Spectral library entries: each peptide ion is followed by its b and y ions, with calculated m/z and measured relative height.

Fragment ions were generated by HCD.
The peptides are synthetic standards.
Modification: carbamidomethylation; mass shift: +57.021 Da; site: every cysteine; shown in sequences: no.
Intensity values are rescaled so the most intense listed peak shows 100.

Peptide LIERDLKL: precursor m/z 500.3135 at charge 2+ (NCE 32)
132.102	17	y1
227.175	13	b2
260.197	30	y2
314.177	2	b5++
373.281	14	y3
387.229	19	y6++
434.766	6	b7++
443.771	25	y7++
512.319	3	b4
627.346	100	b5
644.409	6	y5
740.430	46	b6
773.452	54	y6
868.525	22	b7
886.536	34	y7

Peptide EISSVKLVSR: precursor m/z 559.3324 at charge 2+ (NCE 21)
175.119	8	y1
243.134	24	b2
262.151	11	y2
330.166	2	b3
361.219	12	y3
394.753	8	y7++
417.198	4	b4
438.269	100	y8++
474.303	24	y4
494.811	44	y9++
516.266	12	b5
602.398	52	y5
701.467	13	y6
757.445	4	b7
788.499	11	y7
856.514	3	b8
875.531	50	y8

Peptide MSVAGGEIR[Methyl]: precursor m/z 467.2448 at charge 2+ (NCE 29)
189.135	11	y1
219.080	17	b2
302.219	12	y2
318.148	7	b3
488.283	6	y4
545.304	47	y5
616.341	100	y6
715.410	20	y7
802.442	29	y8

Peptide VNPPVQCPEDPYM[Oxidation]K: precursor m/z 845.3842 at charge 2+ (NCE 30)
147.113	2	y1
214.119	9	b2
294.148	4	y2
554.264	26	y4
635.351	1	b6
669.291	1	y5
690.302	3	y11++
738.828	100	y12++
795.850	1	y13++
895.387	6	y7
1055.417	4	y8
1183.476	4	y9
1379.597	4	y11
1476.650	3	y12

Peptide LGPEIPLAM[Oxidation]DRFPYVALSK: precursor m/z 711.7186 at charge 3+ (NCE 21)
171.113	4	b2
397.208	13	b4
510.292	24	b5
812.432	100	y14++
868.974	11	y15++
933.495	4	y16++
982.021	6	y17++
1010.532	7	y18++

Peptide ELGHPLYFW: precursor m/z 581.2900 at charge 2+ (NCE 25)
205.097	100	y1
243.134	3	b2
352.166	59	y2
405.711	2	b7++
437.214	13	b4
479.245	5	b8++
515.229	4	y3
647.351	11	b6
725.366	5	y5
810.414	58	b7
919.446	12	y7
957.483	92	b8

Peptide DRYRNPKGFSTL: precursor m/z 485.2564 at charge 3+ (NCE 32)
132.102	72	y1
233.150	35	y2
272.135	3	b2
296.154	7	b4++
320.182	1	y3
353.175	10	b5++
401.701	2	b6++
432.235	64	y8++
465.749	12	b7++
467.250	3	y4
494.260	14	b8++
510.285	2	y9++
567.794	48	b9++
591.300	3	b4
611.310	63	b10++
661.834	100	b11++
705.343	3	b5
749.419	2	y7
802.395	6	b6

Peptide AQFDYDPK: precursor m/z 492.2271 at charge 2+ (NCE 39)
147.113	14	y1
200.103	16	b2
244.166	100	y2
359.193	2	y3
522.256	3	y4
637.283	2	y5
784.351	3	y6

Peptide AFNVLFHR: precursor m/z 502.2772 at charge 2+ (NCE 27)
175.119	14	y1
219.113	30	b2
312.178	15	y2
333.156	45	b3
336.203	3	y5++
393.224	37	y6++
432.224	18	b4
459.246	53	y3
466.759	26	y7++
545.308	5	b5
572.330	100	y4
671.399	39	y5
692.377	2	b6
785.442	89	y6
829.436	4	b7
932.510	2	y7